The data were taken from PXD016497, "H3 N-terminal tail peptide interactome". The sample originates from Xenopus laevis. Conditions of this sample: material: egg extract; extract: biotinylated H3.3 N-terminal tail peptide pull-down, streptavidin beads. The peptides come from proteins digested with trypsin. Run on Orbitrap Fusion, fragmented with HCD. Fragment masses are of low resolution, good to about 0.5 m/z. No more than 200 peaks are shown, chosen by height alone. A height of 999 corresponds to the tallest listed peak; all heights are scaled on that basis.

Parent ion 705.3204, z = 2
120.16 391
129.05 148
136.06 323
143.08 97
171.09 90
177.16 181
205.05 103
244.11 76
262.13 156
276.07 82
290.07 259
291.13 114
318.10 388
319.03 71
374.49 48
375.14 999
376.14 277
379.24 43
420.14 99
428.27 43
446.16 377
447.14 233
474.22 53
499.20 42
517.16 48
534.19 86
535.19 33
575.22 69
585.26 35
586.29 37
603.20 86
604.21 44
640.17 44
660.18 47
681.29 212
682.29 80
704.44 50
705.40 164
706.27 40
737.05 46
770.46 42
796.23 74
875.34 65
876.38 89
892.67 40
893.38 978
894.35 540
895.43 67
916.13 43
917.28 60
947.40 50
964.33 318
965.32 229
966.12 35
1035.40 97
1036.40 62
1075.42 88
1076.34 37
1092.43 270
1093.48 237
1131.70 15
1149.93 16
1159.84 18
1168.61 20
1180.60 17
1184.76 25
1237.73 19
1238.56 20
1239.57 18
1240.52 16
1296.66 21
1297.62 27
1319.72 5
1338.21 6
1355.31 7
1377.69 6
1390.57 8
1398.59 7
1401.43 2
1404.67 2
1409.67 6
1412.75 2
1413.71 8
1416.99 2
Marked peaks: 291.13 is y3 +GSK | 420.14 is y4 +E | 534.19 is y5 +N | 681.29 is y6 +F | 796.23 is y7 +D | 893.38 is y8 +P | 964.33 is y9 +A | 1035.40 is y10 +A | 1092.43 is y11 +G | 1296.66 is y13 +GF | 171.09 is b2 +[Acetyl]-AG | 318.10 is b3 +F | 375.14 is b4 +G | 446.16 is b5 +A | 876.38 is b9 | 129.05 is y1-18 | 875.34 is y8-18 | 947.40 is y9-17 | 1075.42 is y11-17 | 428.27 is b5-18 | 499.20 is b6-18 | 143.08 is a2 | 290.07 is a3 | 586.29 is a7 | 120.16 is imm F | 376.14 is b4 13C | 535.19 is y5 13C | 682.29 is y6 13C | 894.35 is y8 13C | 965.32 is y9 13C | 1036.40 is y10 13C | 1076.34 is y11-17 13C | 1093.48 is y11 13C
Candidate peptides:
* [Acetyl]-AGFGAAPDFNEGSK (almost certain)
Molecular formula: C62H88N16O22
Calculated mass: 1408.6259 Da
Precursor mass error: +0.2 ppm
Explained intensity: 73%
Taxon: Xenopus laevis
Stretches of unproven order: G12-K14